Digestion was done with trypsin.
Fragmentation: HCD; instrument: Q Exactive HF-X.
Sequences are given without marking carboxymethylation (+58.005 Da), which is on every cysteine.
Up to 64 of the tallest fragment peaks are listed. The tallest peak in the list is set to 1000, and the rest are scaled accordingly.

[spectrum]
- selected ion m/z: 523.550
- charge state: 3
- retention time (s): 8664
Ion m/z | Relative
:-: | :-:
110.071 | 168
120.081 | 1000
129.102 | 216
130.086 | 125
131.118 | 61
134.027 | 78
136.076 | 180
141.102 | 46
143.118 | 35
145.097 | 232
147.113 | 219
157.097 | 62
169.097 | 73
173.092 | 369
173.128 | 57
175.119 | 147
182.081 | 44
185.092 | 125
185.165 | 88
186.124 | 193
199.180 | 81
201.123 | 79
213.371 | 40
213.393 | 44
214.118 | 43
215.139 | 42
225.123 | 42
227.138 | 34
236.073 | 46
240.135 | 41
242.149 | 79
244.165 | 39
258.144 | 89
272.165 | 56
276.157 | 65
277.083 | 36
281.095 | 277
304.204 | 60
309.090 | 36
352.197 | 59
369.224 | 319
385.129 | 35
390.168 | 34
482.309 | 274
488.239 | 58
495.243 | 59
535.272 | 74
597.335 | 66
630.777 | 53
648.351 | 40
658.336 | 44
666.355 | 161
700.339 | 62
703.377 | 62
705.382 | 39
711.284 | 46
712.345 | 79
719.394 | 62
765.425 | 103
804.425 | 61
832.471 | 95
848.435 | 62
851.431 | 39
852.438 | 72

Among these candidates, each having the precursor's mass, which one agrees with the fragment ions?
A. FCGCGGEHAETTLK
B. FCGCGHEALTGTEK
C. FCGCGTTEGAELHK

B, i.e. FCGCGHEALTGTEK.

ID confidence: 0.99
Ions assigned:
m/z 120.08: imm F
m/z 281.10: a(2)
m/z 147.11: y(1)
m/z 129.10: y(1)-H2O
m/z 110.07: imm H
m/z 130.09: y(1)-NH3
m/z 258.14: y(2)-H2O
m/z 535.27: y(5)
m/z 276.16: y(2)
m/z 719.39: y(7)
m/z 848.44: y(8)
m/z 630.78: y(12) 2+
m/z 711.28: y(13) 2+
m/z 648.35: y(6)
m/z 309.09: b(2)